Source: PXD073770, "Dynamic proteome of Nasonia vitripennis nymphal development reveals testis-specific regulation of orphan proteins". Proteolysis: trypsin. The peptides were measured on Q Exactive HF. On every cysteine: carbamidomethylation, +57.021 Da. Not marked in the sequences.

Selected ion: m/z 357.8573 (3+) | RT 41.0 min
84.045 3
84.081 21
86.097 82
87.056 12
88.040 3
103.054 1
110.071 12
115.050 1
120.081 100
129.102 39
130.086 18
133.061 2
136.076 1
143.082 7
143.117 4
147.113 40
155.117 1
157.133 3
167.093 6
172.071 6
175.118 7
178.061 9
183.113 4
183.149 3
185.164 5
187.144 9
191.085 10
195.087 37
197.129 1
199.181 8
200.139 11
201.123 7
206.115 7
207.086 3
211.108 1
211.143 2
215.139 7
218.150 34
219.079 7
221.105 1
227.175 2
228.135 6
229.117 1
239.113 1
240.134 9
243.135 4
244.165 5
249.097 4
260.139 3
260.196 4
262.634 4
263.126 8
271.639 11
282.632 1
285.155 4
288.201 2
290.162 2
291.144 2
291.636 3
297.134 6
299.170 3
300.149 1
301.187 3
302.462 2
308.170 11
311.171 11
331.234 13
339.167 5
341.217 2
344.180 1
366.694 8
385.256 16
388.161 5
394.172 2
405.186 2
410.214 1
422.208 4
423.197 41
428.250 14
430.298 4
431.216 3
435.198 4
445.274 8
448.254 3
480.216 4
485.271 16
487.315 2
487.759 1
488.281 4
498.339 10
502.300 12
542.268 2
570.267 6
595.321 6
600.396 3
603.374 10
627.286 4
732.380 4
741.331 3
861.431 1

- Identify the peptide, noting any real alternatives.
  GHLDFGNLAK (confident, 99%)

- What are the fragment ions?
  147.11 is y1; 218.15 is y2; 331.23 is y3; 445.27 is y4; 502.30 is y5; 195.09 is b2; 308.17 is b3; 423.20 is b4; 570.27 is b5; 627.29 is b6; 741.33 is b7; 129.10 is y1-H2O; 130.09 is y1-NH3; 200.14 is y2-H2O; 201.12 is y2-NH3; 428.25 is y4-NH3; 485.27 is y5-NH3; 290.16 is b3-H2O; 405.19 is b4-H2O; 167.09 is a2; 542.27 is a5; 172.07 is int GN; 228.14 is int NL; 229.12 is int LD; 285.16 is int GNL; 299.17 is int NLA; 84.08 is imm. K-NH3; 86.10 is imm. L/I; 87.06 is imm. N; 88.04 is imm. D; 110.07 is imm. H; 120.08 is imm. F
Probable co-eluting peptide: VIEHFFGPK, 3+, precursor 358.53. Ions: 244.17 is y2; 301.19 is y3; 448.25 is y4; 595.32 is y5; 732.38 is y6